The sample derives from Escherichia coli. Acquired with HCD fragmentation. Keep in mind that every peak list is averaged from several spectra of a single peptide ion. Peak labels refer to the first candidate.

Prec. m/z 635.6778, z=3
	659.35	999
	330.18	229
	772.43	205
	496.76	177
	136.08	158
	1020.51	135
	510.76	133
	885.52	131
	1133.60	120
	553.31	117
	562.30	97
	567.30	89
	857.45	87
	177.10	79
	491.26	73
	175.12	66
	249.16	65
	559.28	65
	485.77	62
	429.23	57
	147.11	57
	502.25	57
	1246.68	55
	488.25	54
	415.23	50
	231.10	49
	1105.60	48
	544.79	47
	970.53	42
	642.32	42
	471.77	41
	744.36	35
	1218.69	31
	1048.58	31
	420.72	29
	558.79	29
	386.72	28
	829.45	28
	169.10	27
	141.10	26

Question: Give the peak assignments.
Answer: y1+ = 175.12; y4+ = 491.26; y5+ = 562.30; y6+ = 659.35; y6++ = 330.18; y7+ = 772.43; y7++ = 386.72; y8+ = 885.52; y9+ = 1048.58; b6+ = 744.36; b7+ = 857.45; b7++ = 429.23; b8+ = 1020.51; b8++ = 510.76; b9+ = 1133.60; b9++ = 567.30; b10+ = 1246.68; y6-NH3+ = 642.32; b7-NH3++ = 420.72; b8-NH3++ = 502.25; b9-NH3++ = 558.79; a7+ = 829.45; a9+ = 1105.60; a10+ = 1218.69; int. PA-CO = 141.10; int. PA = 169.10; int. TE = 231.10; Y immonium = 136.08

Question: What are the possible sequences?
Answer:
#1 DKRTENLYILPASQTR [firm]

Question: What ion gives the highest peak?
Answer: m/z 659.35: y6+, the last 6 residues (PASQTR), charge 1+.

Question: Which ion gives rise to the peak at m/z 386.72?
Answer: m/z 386.72: y7++, the last 7 residues (LPASQTR), charge 2+.

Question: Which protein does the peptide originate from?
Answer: Septum site-determining protein MinD (minD, P0AEZ3), residues 77 to 92.

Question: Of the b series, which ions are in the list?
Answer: b6, b7, b8, b9 and b10.